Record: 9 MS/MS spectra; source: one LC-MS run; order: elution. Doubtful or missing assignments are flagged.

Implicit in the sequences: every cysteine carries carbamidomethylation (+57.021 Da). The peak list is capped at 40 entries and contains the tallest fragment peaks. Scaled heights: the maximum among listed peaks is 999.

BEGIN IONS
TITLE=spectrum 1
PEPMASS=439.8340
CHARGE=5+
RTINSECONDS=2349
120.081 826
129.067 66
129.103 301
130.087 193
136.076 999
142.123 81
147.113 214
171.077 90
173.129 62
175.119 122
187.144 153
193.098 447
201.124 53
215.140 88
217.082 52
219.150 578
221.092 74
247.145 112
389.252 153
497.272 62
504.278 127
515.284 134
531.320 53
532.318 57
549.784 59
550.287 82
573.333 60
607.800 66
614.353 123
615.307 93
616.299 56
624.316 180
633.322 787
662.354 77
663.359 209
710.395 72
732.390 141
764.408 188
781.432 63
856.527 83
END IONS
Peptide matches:
  DKTVAVLGYGSQGHAHAQNLK at M+1: 90%
Bond coverage: 7 of 20
Peak annotations: 136.076 is immonium Y; 129.103 is y(1)-H2O; 147.113 is y(1); 130.087 is y(1)-NH3; 764.408 is y(7)-NH3; 624.316 is y(12)^2; 515.284 is b(5); 614.353 is b(6); 615.307 is y(12)-H2O^2; 710.395 is y(6); 781.432 is y(7); 497.272 is b(5)-H2O; 573.333 is y(5)

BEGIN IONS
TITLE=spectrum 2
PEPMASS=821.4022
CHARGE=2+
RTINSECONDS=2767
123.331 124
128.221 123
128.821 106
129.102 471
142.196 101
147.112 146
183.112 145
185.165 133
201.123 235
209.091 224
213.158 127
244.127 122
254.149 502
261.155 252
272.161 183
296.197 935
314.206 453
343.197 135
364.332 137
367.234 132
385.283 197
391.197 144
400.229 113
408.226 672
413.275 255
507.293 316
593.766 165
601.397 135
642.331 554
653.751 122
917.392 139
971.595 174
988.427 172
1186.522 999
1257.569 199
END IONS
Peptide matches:
  ASLLAPTACN[Deamidated]NQPQR: 95%
Bond coverage: 7 of 14
Peak annotations: 1186.522 is y(10); 296.197 is int. SLL-H2O; 642.331 is y(5); 254.149 is b(3)-H2O; 314.206 is int. SLL; 1257.569 is y(11); 272.161 is b(3); 988.427 is y(8); 593.766 is y(10)^2; 917.392 is y(7); 367.234 is b(4)-H2O; 400.229 is y(3)

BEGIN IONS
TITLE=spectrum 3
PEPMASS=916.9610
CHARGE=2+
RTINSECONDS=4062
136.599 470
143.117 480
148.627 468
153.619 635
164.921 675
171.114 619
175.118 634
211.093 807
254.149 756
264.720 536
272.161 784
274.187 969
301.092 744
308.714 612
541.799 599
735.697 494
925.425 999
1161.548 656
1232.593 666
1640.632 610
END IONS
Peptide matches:
  GITINTAHVEYETEVR at M+1: 90%
Bond coverage: 7 of 15
Peak annotations: 925.425 is y(7); 274.187 is y(2); 272.161 is b(3); 254.149 is b(3)-H2O; 1232.593 is y(10); 1161.548 is y(9); 175.118 is y(1); 171.114 is b(2); 143.117 is a(2)

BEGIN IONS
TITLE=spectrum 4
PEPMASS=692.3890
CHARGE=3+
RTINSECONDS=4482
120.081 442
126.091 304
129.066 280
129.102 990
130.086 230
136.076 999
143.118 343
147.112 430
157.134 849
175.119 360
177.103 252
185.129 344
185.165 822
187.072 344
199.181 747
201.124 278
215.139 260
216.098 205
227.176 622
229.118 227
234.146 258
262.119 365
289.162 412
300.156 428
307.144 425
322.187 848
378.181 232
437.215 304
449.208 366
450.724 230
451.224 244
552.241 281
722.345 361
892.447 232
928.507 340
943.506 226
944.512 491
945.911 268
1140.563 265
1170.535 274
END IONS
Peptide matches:
  GAGEIVNKPIKEAVAYSISK at M+1: 35%
Peak annotations: 136.076 is immonium Y; 129.102 is y(1)-H2O; 147.112 is y(1); 129.066 is b(2); 234.146 is y(2); 130.086 is y(1)-NH3

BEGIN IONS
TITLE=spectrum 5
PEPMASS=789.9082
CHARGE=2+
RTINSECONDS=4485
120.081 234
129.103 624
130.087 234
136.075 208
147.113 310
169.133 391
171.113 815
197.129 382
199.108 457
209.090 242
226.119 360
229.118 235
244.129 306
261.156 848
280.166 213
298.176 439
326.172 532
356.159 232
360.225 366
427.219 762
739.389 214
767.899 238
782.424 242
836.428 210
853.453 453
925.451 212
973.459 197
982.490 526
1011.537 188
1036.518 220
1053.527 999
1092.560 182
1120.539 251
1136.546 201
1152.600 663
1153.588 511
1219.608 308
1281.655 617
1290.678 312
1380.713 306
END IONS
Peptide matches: no peptide assigned

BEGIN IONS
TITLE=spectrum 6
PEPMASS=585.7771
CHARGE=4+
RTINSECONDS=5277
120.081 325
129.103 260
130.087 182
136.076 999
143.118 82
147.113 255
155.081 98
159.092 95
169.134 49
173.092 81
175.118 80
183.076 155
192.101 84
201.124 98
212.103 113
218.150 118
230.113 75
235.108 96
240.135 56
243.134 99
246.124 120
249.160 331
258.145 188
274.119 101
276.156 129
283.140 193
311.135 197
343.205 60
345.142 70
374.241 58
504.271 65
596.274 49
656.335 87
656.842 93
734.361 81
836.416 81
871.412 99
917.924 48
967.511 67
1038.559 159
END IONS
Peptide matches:
  LYTQDFSSEHFIHTELDEK at M+1: 90%
Bond coverage: 5 of 18
Peak annotations: 136.076 is immonium Y; 249.160 is a(2); 120.081 is immonium F; 129.103 is y(1)-H2O; 147.113 is y(1); 258.145 is y(2)-H2O; 130.087 is y(1)-NH3; 276.156 is y(2); 212.103 is int. TQ-H2O; 243.134 is int. EL; 871.412 is y(7); 235.108 is int. FS; 734.361 is y(6); 230.113 is int. TQ; 345.142 is int. TQD; 504.271 is y(4)

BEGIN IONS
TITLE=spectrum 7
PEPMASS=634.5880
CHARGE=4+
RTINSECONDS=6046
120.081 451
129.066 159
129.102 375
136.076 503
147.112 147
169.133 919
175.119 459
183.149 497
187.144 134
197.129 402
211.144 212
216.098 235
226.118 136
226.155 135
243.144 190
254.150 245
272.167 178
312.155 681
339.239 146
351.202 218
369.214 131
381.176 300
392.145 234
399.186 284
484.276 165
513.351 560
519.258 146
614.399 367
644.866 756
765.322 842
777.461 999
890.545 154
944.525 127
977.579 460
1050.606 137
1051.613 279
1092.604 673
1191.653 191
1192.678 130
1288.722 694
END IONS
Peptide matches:
  NKFEDMPIGTIPVDSIYTPIKR at M+1: 99%
Bond coverage: 11 of 21
Peak annotations: 777.461 is y(6); 169.133 is int. PV-CO; 765.322 is b(6); 644.866 is y(11)^2; 1288.722 is y(11); 312.155 is int. PVD; 1092.604 is y(9); 513.351 is y(4); 136.076 is immonium Y; 183.149 is int. PI-CO; 977.579 is y(8); 175.119 is y(1); 120.081 is immonium F; 197.129 is int. PV; 614.399 is y(5); 399.186 is int. PVDS; 392.145 is int. FED; 211.144 is int. PI; 243.144 is b(2); 890.545 is y(7); 519.258 is b(4); 339.239 is int. PIK; 226.118 is b(2)-NH3; 369.214 is int. PIGT

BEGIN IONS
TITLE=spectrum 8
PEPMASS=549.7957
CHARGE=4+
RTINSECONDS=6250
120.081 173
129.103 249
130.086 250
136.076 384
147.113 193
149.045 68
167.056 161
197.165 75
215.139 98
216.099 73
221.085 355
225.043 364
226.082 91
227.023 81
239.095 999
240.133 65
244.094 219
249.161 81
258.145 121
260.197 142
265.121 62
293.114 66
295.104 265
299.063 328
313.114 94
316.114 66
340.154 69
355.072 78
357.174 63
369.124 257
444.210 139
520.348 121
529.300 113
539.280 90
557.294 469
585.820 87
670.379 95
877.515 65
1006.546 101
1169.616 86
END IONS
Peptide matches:
  KEDALLNEIYENKDFLIK at M+1: 98%
Bond coverage: 9 of 17
Peak annotations: 557.294 is b(5); 136.076 is immonium Y; 130.086 is y(1)-NH3; 129.103 is y(1)-H2O; 147.113 is y(1); 120.081 is immonium F; 260.197 is y(2); 444.210 is b(4); 258.145 is b(2); 520.348 is y(4); 529.300 is a(5); 670.379 is b(6); 539.280 is b(5)-H2O; 1169.616 is y(9); 316.114 is int. EDA; 240.133 is b(2)-H2O; 877.515 is y(7); 357.174 is int. LNE

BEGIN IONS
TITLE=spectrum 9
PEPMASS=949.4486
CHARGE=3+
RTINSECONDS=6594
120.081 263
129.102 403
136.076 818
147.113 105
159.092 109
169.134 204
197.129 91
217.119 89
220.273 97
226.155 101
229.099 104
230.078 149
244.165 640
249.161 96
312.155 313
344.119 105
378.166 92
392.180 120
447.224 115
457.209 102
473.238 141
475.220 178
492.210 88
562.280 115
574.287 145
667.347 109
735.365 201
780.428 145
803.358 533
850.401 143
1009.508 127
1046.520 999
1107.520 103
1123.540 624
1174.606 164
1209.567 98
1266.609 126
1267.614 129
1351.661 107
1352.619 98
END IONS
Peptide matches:
  KLYDFINDNPMVEGYPVDYVNDPK at M+1: 99%
Bond coverage: 13 of 23
Peak annotations: 1046.520 is y(9); 136.076 is immonium Y; 244.165 is y(2); 1123.540 is b(9); 129.102 is y(1)-H2O; 312.155 is int. PVD; 120.081 is immonium F; 169.134 is int. PV-CO; 735.365 is y(6); 475.220 is int. YPVD; 230.078 is int. ND; 574.287 is int. PVDYV; 780.428 is b(6); 850.401 is y(7); 473.238 is y(4); 1267.614 is y(11) M+1; 1009.508 is b(8); 1266.609 is y(11); 392.180 is int. LYD; 562.280 is b(9)^2; 667.347 is b(5); 1351.661 is b(11); 147.113 is y(1); 344.119 is int. NDN; 229.099 is int. PM; 457.209 is int. INDN; 226.155 is y(2)-H2O; 1209.567 is y(10); 378.166 is int. VDY; 197.129 is int. PV; 492.210 is int. DYVN

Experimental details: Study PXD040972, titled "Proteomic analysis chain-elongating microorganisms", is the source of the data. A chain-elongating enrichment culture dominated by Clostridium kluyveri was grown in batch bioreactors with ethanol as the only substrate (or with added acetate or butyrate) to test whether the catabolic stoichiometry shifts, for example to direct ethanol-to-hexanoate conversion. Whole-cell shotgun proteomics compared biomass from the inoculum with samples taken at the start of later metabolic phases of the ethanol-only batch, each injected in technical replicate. Cell pellets lysed by bead beating in TEAB/NaDOC/B-PER, TCA precipitation, reduction, alkylation, trypsin digestion, HLB SPE; nanoLC C18 (EASY-nLC 1200) with Q Exactive Plus Orbitrap, DDA top 10, label-free quantification. Sample details: organism: Clostridium kluyveri-dominated enrichment culture; material: cell pellet; medium: mineral medium. Proteins were subjected to digestion with trypsin. The experiment used HCD for fragmentation.